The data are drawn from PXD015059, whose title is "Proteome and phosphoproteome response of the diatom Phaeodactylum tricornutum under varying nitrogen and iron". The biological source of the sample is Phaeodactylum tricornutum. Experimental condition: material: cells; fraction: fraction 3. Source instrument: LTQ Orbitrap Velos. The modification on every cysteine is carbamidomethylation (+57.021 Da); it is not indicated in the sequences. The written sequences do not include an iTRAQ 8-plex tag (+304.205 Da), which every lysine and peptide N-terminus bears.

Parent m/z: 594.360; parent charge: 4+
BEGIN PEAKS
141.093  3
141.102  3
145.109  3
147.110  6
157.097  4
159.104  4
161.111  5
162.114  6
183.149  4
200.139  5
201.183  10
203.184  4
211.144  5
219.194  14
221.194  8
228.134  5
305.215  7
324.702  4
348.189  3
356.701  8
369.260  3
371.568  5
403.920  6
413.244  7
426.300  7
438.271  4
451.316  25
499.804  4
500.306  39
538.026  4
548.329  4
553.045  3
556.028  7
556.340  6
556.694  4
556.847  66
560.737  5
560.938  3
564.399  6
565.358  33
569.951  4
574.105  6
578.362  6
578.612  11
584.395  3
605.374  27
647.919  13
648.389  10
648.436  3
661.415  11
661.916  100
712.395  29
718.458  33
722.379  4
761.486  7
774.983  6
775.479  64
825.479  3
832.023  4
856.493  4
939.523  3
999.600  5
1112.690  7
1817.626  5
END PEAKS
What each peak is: 451.316 [y1]; 565.358 [y2]; 712.395 [y3]; 356.701 [y3(2+)]; 825.479 [y4]; 413.244 [y4(2+)]; 939.523 [y5]; 369.260 [b1(2+)]; 999.600 [b3]; 500.306 [b3(2+)]; 1112.690 [b4]; 556.847 [b4(2+)]; 605.374 [b5(2+)]; 661.916 [b6(2+)]; 718.458 [b7(2+)]; 775.479 [b8(2+)]; 832.023 [b9(2+)]; 548.329 [y2-NH3]; 648.389 [y3-CH4SO]; 324.702 [y3-CH4SO(2+)]; 348.189 [y3-NH3(2+)]; 761.486 [y4-CH4SO]; 578.362 [precursor-CH4SO(4+)]; 183.149 [int(LP-CO)]; 200.139 [int(IN-CO)]; 211.144 [int(LP)]; 228.134 [int(IN)]; 438.271 [int(PIIN)]; 305.215 [tag ion]; 578.612 [precursor-CH4SO(4+) isotope]
Assignment: KFDLPIINIM(+15.99)NK
Certainty: 99%
Modifications: oxidation on M10 | Bond coverage: 10 of 11 | Residues whose order the peaks leave open: F2-D3